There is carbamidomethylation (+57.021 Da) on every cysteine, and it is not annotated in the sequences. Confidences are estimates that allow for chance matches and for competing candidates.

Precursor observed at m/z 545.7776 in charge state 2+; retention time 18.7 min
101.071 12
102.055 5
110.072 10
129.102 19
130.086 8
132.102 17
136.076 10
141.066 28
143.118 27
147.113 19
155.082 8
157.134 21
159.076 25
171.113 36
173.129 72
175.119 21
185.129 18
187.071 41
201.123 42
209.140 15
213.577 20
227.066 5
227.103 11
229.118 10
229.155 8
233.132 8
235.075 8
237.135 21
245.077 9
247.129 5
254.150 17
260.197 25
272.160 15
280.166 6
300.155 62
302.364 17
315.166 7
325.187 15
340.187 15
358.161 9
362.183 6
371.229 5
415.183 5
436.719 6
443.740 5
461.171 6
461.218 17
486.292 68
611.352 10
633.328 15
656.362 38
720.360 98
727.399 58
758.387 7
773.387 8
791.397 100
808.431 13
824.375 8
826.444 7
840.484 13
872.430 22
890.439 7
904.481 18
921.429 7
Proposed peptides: {"ADLASM(ox)PELK": 0.99}
Modifications: oxidation on M6
Chemical formula: C46H79N11O17S
Mass error: +2.8 ppm
Bond coverage: 7 of 9
Measured neutral mass: 1089.541 Da
Assigned peaks:
101.071 12 unknown
102.055 5 E immonium
110.072 10 unknown
129.102 19 y1-18
130.086 8 y1-17
132.102 17 unknown
136.076 10 unknown
141.066 28 unknown
143.118 27 unknown
147.113 19 y1
155.082 8 unknown
157.134 21 unknown
159.076 25 a2
171.113 36 unknown
173.129 72 unknown
175.119 21 unknown
185.129 18 unknown
187.071 41 b2
201.123 42 unknown
209.140 15 unknown
213.577 20 unknown
227.066 5 unknown
227.103 11 unknown
229.118 10 unknown
229.155 8 unknown
233.132 8 unknown
235.075 8 unknown
237.135 21 unknown
245.077 9 unknown
247.129 5 unknown
254.150 17 unknown
260.197 25 y2
272.160 15 a3
280.166 6 unknown
300.155 62 b3
302.364 17 unknown
315.166 7 unknown
325.187 15 unknown
340.187 15 internal PEL
358.161 9 unknown
362.183 6 unknown
371.229 5 y3-18
415.183 5 unknown
436.719 6 unknown
443.740 5 y8-18^2
461.171 6 internal SM(ox)PE
461.218 17 unknown
486.292 68 y4
611.352 10 unknown
633.328 15 y5
656.362 38 y6-64
720.360 98 y6
727.399 58 y7-64
758.387 7 unknown
773.387 8 y7-18
791.397 100 y7
808.431 13 unknown
824.375 8 unknown
826.444 7 unknown
840.484 13 y8-64
872.430 22 unknown
890.439 7 unknown
904.481 18 y8
921.429 7 unknown

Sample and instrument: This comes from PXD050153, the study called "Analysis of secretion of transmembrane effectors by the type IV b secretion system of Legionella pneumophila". The sample under study is from Legionella pneumophila. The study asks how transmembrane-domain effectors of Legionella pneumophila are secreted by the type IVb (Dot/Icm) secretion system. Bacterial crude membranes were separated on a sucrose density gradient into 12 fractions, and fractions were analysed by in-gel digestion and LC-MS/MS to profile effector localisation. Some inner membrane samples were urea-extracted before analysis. The proteins underwent trypsin digestion. Instrument: Q Exactive; fragmentation: HCD.